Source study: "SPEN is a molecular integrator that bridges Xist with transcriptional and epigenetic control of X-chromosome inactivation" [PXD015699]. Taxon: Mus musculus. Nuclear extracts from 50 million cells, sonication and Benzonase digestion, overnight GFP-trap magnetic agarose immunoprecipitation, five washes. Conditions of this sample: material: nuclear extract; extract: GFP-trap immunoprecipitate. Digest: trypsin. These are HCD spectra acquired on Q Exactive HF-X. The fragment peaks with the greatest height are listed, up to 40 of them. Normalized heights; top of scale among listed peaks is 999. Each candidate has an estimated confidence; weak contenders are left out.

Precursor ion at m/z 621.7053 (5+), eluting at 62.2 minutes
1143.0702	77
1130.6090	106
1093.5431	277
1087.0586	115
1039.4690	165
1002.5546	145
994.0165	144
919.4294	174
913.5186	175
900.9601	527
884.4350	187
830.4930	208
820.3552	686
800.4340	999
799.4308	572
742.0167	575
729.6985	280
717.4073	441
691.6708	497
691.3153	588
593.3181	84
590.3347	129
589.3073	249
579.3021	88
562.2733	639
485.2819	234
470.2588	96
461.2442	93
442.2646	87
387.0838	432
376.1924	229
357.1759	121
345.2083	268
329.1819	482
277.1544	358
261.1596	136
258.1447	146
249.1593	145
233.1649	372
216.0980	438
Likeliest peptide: DDKEYQEYLKRPPESPPIVEEWNSR
Chance of being right: 90%
Molecular formula: C138H206N36O46; Precursor mass error: +0.5 ppm; Bond coverage: 6 of 24
Peaks accounted for:
y3	376.1924
y4	562.2733
y5	691.3153
y6	820.3552
y7	919.4294
b17+++	691.6708
b18++	1093.5431
b19++	1143.0702